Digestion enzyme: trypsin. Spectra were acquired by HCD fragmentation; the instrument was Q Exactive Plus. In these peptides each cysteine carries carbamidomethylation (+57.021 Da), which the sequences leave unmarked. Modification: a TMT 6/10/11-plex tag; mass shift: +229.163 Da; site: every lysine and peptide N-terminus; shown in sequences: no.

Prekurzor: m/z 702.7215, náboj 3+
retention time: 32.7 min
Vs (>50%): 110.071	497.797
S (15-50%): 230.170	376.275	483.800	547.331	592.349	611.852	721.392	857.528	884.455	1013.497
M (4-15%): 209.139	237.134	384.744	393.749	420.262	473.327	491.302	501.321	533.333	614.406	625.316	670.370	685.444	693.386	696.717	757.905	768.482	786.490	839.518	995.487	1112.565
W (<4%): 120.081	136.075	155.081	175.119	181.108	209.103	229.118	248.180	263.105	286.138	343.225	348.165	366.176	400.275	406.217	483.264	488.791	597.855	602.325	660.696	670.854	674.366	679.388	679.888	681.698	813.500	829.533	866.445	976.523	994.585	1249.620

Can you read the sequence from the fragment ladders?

The neutral mass of the precursor (m/z 702.7215, 3+) is 2105.143 Da.

y series read C-terminus first; origin at water plus a proton (19.018):
y1 376.275: +357.257 = K(+229.16)
y2 491.302: +115.027 = D
y3 592.349: +101.047 = T
y4 721.392: +129.043 = E
y5 884.455: +163.063 = Y
y6 1013.497: +129.042 = E
y7 1112.565: +99.068 = V
y8 1249.620: +137.055 = H
From the last y ion up to MH+: 856.53 = residues left unassigned

From the N-terminus, the b series, with one proton (1.007) as its origin:
b2 400.275: +399.268 = tentatively A + V, or G + L/I, after taking off the terminal +229.16, order unknown
b3 501.321: +101.046 = T
b4 614.406: +113.085 = L/I
b5 685.444: +71.038 = A
b6 786.490: +101.046 = T
b7 857.528: +71.038 = A
b8 994.585: +137.057 = H

What the steps support is [399.268 Da]TLATAHVEYETDK; they leave the rest open. Read L as L or I.

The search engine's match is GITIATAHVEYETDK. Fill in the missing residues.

- [TMT6plex]-GI: calculated 399.268, observed 399.268
Calculated mass 2105.141 Da; observed 2105.143 Da.

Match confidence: 99%
Peaks accounted for: immonium H 110.071, b8^2 497.797, b7 857.528, y1 376.275, y6 1013.497, b10^2 611.852, y5 884.455, y3 592.349, b9^2 547.331, intact tag 230.170, y4 721.392, y7 1112.565, b6 786.490, b7-H2O 839.518, b5 685.444, y2 491.302, y8^2 625.316, b4 614.406, a3 473.327, int. HV 237.134, b11^2 693.386, y6-H2O 995.487, int. HV-CO 209.139, b12^2 757.905, b6-H2O 768.482, precursor-H2O^3 696.717, b3 501.321, int. AH-CO 181.108, y5-H2O 866.445, int. HVE-H2O 348.165, b2 400.275, b8 994.585, immonium Y 136.075, int. AH 209.103, b8-H2O^2 488.791, int. HVE 366.176, y8 1249.620, int. VE 229.118, a7 829.533